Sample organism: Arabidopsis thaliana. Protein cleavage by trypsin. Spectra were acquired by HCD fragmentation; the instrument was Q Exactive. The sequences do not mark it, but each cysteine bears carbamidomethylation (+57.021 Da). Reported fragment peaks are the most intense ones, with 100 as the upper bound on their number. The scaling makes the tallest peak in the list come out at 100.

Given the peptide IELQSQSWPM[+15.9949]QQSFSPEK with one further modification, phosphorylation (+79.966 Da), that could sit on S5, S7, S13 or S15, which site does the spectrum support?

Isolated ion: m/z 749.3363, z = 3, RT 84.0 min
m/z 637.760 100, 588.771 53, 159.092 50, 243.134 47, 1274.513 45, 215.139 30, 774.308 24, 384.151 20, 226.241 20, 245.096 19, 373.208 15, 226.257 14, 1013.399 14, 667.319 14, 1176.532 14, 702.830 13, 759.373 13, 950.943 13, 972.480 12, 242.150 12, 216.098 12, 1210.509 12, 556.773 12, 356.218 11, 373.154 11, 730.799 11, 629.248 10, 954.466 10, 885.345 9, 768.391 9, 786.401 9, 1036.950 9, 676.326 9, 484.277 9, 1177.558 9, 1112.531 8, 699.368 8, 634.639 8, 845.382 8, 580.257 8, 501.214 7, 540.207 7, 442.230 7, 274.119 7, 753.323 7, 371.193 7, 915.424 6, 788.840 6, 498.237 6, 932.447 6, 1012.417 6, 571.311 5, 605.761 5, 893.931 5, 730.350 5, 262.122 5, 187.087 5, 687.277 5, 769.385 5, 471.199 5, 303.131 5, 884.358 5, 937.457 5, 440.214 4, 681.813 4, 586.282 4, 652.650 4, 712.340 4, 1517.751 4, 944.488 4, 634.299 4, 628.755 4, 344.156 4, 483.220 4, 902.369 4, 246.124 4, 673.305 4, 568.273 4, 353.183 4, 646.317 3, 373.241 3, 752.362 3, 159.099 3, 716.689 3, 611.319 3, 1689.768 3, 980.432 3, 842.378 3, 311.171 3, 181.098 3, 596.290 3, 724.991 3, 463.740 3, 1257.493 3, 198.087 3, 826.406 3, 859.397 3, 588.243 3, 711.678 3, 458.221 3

On the basis of y4+ at 540.207 and y5+ at 687.277, the site that fits is S15, not S13. A modification at S15 accounts for y10++ at 637.760, b8+ at 972.480 and y10+ at 1274.513, whereas one at S7 does not. ion(s): y10++ at 637.760, y6+ at 774.308 and y10+ at 1274.513 | fits: S15 | does not fit: S5. Position of the modification: S15. Written out: IELQSQSWPM[+15.9949]QQSFS[+79.9663]PEK.

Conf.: very high, 99%
Fragment matches:
m/z 373.208: y3+ +PEK
m/z 540.207: y4+ +S[+79.9663]
m/z 687.277: y5+ +F
m/z 774.308: y6+ +S
m/z 902.369: y7+ +Q
m/z 1274.513: y10+ +PM[+15.9949]Q
m/z 637.760: y10++
m/z 730.799: y11++ +W
m/z 243.134: b2+ +IE
m/z 356.218: b3+ +L
m/z 484.277: b4+ +Q
m/z 571.311: b5+ +S
m/z 699.368: b6+ +Q
m/z 786.401: b7+ +S
m/z 972.480: b8+ +W
m/z 442.230: y4-H3PO4+
m/z 676.326: y6-H3PO4+
m/z 884.358: y7-H2O+
m/z 885.345: y7-NH3+
m/z 932.447: y8-H3PO4+
m/z 1012.417: y8-H2O+
m/z 1013.399: y8-NH3+
m/z 1176.532: y10-H3PO4+
m/z 1210.509: y10-CH4SO+
m/z 1257.493: y10-NH3+
m/z 588.771: y10-H3PO4++
m/z 605.761: y10-CH4SO++
m/z 628.755: y10-H2O++
m/z 629.248: y10-NH3++
m/z 681.813: y11-H3PO4++
m/z 768.391: b7-H2O+
m/z 954.466: b8-H2O+
m/z 1689.768: b14-NH3+
m/z 215.139: a2+
m/z 944.488: a8+
m/z 198.087: internal-QS-H2O
m/z 216.098: internal-QS
m/z 242.150: internal-LQ
m/z 245.096: internal-PM[+15.9949]
m/z 246.124: internal-SW-CO
m/z 274.119: internal-SW
m/z 303.131: internal-SQS
m/z 344.156: internal-QSQ
m/z 353.183: internal-ELQ-H2O
m/z 371.193: internal-ELQ
m/z 373.154: internal-PM[+15.9949]Q
m/z 458.221: internal-ELQS
m/z 501.214: internal-PM[+15.9949]QQ
m/z 588.243: internal-PM[+15.9949]QQS
m/z 159.092: imm W